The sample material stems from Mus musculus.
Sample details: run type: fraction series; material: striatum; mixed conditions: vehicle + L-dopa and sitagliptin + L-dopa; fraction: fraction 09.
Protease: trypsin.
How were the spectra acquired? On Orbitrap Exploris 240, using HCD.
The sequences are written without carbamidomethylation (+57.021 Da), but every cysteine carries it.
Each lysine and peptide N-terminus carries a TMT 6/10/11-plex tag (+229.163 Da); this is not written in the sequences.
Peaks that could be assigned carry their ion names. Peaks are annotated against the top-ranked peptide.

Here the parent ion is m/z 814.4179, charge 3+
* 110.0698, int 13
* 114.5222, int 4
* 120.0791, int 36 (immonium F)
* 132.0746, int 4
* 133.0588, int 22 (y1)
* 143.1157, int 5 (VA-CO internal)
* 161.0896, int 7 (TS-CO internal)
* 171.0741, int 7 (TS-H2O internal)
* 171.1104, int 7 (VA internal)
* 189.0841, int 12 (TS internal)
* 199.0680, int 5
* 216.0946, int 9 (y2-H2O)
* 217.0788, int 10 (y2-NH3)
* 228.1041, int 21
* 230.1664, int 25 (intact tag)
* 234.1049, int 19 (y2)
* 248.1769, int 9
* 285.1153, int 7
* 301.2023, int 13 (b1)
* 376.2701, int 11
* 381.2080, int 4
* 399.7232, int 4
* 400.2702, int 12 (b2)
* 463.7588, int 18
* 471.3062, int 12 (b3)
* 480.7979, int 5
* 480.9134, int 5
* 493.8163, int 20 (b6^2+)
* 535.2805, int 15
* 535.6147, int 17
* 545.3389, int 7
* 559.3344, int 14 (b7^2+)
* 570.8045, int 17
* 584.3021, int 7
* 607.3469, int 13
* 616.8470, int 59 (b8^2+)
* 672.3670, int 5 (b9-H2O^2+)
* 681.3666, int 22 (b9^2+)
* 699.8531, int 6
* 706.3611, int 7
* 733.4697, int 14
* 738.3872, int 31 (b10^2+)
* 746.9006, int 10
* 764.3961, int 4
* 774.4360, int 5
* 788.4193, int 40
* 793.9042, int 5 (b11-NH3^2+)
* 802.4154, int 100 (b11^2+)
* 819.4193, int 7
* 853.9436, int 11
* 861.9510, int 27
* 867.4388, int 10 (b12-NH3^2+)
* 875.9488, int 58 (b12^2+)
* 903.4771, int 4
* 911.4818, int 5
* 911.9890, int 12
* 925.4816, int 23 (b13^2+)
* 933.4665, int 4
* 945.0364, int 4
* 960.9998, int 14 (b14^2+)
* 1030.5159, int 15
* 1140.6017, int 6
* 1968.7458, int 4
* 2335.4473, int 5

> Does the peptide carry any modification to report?
None.

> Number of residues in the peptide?
19 residues long.

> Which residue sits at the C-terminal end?
Asparagine [N].

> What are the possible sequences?
AVATGKMDENQFVAVTSTN [99%]

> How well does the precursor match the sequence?
The m/z calculates to 814.4297, so the error is -14.5 ppm.